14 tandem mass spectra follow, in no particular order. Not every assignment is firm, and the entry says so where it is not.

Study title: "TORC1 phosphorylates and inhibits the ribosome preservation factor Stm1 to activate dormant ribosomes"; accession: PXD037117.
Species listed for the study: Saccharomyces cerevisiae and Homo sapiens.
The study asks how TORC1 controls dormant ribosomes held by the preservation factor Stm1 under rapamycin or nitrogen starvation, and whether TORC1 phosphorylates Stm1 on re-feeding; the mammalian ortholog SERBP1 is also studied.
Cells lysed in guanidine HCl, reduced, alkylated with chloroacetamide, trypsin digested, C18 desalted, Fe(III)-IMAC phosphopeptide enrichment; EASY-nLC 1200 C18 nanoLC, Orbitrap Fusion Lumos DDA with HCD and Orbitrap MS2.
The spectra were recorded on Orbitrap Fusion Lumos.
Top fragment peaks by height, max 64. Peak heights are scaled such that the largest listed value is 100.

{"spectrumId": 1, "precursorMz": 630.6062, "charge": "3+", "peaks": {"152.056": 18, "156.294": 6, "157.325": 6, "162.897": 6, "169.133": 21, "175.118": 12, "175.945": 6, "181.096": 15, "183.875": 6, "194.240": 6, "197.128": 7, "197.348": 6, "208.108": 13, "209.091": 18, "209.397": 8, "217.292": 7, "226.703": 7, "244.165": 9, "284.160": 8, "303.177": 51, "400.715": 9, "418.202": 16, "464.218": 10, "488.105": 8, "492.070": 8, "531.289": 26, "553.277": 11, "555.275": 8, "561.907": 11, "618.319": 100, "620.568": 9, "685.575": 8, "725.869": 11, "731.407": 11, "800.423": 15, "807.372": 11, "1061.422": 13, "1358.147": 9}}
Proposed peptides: no reliable match

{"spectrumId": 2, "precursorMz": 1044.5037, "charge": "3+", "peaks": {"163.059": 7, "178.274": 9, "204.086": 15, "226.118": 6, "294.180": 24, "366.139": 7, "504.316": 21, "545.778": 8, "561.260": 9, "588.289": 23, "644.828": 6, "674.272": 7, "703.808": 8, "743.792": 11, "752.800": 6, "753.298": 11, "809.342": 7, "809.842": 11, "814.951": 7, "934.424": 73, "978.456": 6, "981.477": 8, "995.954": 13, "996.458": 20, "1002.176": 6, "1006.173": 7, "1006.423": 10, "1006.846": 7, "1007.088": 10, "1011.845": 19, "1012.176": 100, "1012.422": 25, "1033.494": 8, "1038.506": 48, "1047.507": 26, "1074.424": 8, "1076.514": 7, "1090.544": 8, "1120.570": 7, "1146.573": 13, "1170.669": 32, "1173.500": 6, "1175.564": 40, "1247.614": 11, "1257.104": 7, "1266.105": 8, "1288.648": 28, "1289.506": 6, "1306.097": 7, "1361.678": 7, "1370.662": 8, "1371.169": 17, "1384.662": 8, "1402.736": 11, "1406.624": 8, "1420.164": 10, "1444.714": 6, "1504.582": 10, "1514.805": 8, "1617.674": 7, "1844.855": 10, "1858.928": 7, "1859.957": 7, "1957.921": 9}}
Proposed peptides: unknown

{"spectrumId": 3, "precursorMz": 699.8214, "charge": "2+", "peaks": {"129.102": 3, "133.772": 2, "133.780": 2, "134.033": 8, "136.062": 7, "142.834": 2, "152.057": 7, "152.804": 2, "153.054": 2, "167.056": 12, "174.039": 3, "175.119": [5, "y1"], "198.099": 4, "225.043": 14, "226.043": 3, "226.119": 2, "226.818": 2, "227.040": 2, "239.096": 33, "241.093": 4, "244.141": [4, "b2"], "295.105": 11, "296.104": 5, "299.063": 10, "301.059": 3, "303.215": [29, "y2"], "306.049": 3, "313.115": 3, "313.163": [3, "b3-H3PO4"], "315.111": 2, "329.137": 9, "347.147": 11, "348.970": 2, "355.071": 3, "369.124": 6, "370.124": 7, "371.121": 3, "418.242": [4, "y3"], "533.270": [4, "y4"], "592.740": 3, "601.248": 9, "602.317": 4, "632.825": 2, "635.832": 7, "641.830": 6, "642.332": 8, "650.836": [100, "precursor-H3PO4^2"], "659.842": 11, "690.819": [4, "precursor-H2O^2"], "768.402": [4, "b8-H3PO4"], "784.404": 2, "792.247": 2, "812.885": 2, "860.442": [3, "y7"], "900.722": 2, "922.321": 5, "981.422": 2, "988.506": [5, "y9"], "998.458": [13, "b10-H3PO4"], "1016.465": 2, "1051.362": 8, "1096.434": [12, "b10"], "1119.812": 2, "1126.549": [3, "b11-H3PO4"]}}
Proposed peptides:
1. RSS(ph)GALVDDDKR - 90%
2. RS(ph)SGALVDDDKR - 10%
Mass error: -1.3 ppm

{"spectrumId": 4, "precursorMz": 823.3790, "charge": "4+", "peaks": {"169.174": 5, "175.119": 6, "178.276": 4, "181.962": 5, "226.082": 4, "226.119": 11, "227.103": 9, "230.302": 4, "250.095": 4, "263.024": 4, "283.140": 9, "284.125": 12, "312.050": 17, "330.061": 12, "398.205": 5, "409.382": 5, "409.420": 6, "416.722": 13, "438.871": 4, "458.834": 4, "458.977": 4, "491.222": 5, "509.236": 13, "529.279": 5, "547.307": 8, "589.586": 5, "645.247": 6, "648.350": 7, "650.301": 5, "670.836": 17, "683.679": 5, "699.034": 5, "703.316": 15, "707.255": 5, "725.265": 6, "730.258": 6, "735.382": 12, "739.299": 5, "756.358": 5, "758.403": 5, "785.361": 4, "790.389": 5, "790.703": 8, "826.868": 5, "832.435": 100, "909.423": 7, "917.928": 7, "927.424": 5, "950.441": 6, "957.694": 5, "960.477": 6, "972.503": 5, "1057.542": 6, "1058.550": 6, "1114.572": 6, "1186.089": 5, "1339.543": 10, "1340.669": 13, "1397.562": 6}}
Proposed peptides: unassigned

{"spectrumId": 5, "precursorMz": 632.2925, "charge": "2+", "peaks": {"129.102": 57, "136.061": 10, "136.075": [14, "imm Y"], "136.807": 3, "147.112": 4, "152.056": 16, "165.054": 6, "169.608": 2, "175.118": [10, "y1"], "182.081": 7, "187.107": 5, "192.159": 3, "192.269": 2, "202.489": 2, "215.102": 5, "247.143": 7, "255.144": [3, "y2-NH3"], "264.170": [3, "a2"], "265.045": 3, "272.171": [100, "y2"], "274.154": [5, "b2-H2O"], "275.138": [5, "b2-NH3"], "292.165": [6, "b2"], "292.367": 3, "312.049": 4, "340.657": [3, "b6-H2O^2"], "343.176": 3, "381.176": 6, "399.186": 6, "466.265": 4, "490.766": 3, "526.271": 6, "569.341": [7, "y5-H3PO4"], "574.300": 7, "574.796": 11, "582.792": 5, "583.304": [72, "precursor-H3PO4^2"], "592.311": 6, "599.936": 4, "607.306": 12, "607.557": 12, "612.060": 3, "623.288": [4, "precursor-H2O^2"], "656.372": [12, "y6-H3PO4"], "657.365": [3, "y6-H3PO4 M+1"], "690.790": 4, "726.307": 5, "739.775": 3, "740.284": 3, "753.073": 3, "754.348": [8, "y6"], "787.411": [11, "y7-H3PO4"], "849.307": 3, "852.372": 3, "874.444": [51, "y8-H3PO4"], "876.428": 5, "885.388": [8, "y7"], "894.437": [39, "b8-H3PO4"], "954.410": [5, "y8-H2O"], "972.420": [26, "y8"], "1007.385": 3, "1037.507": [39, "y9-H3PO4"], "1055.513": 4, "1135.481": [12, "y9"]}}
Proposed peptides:
1. KYSMSTLT(ph)PR - 85%
2. KYSMST(ph)LTPR - 10%
Mass error: -2.0 ppm

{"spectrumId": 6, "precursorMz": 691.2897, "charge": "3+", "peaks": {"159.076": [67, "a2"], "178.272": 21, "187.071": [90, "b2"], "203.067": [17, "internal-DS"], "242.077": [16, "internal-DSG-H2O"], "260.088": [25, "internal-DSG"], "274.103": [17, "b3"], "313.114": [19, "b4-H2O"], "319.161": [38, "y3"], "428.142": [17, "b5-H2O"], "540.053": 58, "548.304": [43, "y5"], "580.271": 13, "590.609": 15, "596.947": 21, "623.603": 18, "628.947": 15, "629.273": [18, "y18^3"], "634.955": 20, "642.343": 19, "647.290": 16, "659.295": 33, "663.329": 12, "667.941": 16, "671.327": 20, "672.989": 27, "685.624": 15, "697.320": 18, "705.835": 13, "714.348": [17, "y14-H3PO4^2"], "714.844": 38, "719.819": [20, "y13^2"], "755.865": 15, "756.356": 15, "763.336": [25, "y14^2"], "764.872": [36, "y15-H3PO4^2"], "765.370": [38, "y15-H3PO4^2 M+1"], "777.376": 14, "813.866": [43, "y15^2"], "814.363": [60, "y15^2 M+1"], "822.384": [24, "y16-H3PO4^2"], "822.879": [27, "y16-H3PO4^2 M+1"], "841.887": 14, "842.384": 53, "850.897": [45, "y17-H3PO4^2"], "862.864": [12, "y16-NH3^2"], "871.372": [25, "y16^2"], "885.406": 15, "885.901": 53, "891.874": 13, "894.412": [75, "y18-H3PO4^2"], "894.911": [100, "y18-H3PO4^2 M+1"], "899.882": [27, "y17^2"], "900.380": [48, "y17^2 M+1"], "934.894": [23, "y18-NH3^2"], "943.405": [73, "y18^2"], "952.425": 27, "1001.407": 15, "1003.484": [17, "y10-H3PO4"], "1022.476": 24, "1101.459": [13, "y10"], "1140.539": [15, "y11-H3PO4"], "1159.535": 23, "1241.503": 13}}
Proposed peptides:
1. ADSGDTSSIHSS(ph)ANNTKGDK - 55%
2. ADSGDTSSIHS(ph)SANNTKGDK - 30%
3. ADSGDTSSIHSSANNT(ph)KGDK - 10%

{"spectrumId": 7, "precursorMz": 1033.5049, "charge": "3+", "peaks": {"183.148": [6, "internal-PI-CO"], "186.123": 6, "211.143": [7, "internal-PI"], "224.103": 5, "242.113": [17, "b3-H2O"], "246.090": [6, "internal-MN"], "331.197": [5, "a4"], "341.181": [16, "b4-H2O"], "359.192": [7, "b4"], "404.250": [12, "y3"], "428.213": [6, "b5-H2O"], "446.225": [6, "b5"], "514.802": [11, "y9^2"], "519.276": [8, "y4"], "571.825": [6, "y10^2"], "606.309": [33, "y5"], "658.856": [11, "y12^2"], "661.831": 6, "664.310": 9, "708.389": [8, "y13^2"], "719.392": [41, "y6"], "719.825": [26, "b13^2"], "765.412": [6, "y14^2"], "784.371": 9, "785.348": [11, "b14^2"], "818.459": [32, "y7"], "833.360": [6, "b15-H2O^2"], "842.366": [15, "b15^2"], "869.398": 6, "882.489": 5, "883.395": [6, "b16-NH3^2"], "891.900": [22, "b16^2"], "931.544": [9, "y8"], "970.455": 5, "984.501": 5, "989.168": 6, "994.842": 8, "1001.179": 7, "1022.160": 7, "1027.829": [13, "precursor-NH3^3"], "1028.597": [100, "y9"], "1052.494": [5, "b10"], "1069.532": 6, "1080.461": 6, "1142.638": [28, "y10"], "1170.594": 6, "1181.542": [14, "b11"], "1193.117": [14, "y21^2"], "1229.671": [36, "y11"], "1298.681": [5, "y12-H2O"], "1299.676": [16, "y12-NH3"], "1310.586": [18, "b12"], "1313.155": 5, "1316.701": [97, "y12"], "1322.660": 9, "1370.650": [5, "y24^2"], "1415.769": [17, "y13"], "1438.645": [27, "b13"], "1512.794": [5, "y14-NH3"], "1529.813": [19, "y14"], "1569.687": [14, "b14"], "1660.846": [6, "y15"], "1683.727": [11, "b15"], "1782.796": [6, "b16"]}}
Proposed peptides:
1. ATSVSTS(ph)PKLEEQMNVSSNPIVLSDKEK - 90%
Mass error: +1.2 ppm

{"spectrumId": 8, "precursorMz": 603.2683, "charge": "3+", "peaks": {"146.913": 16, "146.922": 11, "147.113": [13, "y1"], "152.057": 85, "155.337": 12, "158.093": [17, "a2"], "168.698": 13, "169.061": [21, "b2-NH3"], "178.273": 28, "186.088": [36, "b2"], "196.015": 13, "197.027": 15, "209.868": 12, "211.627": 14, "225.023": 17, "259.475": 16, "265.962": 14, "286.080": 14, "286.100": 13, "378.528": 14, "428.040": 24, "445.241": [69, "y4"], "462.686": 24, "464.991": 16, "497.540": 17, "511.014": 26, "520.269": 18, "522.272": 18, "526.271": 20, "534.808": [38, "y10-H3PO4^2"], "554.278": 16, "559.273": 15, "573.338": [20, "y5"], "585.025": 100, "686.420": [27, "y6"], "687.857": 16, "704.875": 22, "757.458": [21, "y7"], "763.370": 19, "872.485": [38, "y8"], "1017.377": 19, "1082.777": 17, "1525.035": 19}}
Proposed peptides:
1. ANSS(ph)TTT(ph)LDAIKPNSK - 35%
2. ANS(ph)STTT(ph)LDAIKPNSK - 20%
3. ANSST(ph)TT(ph)LDAIKPNSK - 15%
4. ANS(ph)S(ph)TTTLDAIKPNSK - 5%

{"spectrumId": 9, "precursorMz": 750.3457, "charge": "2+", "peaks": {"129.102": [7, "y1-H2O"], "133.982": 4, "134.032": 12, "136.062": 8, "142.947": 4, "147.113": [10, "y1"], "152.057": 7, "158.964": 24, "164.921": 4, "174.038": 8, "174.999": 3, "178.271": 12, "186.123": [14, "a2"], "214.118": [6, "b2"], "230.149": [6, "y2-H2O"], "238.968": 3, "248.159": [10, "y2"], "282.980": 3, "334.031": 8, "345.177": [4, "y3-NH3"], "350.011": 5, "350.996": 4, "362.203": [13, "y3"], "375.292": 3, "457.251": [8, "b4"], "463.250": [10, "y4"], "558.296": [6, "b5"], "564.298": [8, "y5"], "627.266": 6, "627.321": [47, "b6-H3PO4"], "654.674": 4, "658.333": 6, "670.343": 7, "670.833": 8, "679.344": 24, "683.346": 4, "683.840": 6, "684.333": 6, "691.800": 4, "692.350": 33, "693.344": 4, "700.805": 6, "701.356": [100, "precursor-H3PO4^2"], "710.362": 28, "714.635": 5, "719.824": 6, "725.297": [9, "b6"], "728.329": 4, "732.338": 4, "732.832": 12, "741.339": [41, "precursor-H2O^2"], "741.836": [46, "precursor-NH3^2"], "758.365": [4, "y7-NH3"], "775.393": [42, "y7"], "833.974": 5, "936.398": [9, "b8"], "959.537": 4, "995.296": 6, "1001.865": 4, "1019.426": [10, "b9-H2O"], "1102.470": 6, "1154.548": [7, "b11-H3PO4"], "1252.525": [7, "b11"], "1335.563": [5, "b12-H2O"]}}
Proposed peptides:
1. NVSRTS(ph)PNTTNTK - 98%
Mass error: -0.6 ppm

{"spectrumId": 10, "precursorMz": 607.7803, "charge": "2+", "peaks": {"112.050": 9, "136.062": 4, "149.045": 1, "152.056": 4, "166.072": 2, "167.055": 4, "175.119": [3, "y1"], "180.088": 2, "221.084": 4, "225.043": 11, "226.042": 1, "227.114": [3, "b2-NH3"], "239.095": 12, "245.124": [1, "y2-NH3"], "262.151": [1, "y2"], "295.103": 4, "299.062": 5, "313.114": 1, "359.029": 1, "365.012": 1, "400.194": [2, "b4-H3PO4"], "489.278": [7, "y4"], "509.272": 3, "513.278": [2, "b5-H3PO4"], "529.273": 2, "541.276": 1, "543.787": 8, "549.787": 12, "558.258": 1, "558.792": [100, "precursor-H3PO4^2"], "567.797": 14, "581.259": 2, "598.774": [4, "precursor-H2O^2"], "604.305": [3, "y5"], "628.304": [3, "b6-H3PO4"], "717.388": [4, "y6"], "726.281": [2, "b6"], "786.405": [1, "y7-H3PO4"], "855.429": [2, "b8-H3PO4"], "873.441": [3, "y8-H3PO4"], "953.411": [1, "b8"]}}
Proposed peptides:
1. SRSS(ph)IDNISR - 75%
2. SRS(ph)SIDNISR - 20%

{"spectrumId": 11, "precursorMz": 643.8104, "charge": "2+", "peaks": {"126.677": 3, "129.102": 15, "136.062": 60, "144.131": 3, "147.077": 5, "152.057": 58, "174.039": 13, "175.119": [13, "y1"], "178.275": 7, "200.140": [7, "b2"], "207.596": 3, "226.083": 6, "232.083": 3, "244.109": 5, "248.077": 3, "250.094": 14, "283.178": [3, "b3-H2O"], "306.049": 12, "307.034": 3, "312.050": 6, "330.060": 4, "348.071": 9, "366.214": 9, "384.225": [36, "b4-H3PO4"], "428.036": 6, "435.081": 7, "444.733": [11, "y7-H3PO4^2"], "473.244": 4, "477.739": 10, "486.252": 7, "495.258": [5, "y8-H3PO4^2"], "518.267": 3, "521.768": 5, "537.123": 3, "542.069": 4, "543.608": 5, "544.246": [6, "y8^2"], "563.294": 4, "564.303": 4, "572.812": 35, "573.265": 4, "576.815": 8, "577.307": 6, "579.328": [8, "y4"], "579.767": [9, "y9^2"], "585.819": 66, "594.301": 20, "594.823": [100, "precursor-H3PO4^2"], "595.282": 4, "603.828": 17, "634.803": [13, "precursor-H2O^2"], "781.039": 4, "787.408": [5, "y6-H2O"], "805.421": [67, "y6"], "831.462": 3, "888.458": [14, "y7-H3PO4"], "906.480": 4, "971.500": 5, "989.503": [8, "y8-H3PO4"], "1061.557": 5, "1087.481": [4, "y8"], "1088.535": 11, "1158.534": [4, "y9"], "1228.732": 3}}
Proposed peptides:
1. KATT(ph)PEKFER - 99%
Mass error: -0.4 ppm

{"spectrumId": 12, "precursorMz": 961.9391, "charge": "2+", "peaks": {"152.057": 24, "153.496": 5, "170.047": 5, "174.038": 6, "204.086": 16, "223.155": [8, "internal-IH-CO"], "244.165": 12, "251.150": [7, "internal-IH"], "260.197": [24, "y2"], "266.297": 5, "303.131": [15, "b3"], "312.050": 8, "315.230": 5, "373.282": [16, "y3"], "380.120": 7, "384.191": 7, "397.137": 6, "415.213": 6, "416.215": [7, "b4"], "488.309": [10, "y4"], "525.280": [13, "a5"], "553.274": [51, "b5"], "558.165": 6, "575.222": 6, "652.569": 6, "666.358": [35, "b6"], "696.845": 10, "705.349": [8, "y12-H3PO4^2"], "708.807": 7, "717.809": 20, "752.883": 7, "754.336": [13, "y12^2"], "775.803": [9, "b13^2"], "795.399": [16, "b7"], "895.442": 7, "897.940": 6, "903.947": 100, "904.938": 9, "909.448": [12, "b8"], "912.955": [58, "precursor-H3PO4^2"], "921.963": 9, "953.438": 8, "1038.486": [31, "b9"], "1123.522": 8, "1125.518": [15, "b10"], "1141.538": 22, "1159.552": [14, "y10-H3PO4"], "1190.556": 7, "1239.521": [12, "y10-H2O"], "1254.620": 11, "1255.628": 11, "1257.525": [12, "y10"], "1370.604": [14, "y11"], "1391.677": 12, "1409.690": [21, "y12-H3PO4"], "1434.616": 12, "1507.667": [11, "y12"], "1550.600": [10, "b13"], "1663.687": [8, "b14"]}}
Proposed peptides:
1. SSQIHIENEST(ph)EDILK - 65%
2. SSQIHIENES(ph)TEDILK - 35%

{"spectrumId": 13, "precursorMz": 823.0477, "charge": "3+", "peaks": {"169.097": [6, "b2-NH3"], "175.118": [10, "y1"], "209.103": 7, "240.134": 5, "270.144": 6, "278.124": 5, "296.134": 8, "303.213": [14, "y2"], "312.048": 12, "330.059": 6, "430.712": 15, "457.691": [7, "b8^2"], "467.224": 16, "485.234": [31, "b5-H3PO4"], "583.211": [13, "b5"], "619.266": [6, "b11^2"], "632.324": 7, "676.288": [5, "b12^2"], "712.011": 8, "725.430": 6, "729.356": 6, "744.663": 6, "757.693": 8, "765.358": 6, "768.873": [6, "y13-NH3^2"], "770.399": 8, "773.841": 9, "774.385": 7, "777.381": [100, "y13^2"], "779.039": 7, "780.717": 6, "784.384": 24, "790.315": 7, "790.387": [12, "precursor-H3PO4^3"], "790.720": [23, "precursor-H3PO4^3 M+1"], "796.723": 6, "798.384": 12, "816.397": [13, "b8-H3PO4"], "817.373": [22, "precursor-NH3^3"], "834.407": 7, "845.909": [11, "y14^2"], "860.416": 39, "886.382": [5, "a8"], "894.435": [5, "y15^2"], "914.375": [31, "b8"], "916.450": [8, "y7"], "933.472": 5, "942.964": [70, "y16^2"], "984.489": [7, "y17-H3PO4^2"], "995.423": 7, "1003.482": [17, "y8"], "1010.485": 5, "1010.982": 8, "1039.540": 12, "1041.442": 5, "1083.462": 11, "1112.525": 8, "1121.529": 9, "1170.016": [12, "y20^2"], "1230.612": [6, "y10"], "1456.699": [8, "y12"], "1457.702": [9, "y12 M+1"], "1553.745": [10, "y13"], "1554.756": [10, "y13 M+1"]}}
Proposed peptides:
1. KGEST(ph)PPHPPENLSSSFYEKR - 80%
2. KGES(ph)TPPHPPENLSSSFYEKR - 15%

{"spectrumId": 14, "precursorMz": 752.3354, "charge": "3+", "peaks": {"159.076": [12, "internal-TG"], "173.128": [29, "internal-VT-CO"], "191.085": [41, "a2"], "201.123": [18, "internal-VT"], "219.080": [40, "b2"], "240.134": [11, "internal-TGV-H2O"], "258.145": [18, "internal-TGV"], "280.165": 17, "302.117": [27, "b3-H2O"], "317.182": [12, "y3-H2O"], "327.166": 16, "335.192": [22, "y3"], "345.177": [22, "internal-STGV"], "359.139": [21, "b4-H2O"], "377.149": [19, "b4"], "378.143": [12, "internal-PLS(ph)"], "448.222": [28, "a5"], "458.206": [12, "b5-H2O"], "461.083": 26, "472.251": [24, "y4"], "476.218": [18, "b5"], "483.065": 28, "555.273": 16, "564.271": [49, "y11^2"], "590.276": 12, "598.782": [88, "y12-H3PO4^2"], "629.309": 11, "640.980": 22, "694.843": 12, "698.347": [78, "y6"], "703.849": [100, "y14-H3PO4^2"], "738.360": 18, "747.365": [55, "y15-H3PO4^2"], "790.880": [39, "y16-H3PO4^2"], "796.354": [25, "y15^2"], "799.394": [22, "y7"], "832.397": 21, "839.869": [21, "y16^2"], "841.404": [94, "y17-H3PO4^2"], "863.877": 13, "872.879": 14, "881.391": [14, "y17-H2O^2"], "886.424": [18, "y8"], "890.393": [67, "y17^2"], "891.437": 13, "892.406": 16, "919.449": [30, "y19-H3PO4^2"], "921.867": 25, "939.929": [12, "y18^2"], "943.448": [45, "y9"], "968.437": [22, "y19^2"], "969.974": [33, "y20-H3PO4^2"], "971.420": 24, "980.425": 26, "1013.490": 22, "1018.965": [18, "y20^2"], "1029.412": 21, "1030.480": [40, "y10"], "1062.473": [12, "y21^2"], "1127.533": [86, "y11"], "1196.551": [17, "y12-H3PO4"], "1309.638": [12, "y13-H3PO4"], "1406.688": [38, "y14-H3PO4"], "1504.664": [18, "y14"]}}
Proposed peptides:
1. MSTGVTSSPLS(ph)PSGSTPEHSTK - 99%
Mass error: +0.8 ppm